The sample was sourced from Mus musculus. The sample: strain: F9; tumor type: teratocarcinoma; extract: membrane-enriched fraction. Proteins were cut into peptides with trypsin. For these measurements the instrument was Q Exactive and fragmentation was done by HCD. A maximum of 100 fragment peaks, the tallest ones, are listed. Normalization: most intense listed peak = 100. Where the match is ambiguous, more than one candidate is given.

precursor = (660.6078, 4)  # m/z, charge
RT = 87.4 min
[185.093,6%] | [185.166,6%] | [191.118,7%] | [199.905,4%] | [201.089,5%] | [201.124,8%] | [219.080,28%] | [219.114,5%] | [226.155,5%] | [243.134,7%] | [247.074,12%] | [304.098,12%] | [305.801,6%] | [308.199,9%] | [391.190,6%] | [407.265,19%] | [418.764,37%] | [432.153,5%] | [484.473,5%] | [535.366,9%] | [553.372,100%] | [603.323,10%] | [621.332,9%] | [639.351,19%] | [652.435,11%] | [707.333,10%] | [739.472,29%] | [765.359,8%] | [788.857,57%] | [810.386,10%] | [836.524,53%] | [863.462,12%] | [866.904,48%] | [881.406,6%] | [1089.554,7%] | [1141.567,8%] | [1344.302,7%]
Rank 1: LSSAEETAFQTPKPSQTPSVPPLVK (uncertain)
Peak identities: y5 = 553.372, y8 = 836.524, y8++ = 418.764, y7 = 739.472, int VPPL = 407.265, y6 = 652.435, int PPL = 308.199, b2 = 201.124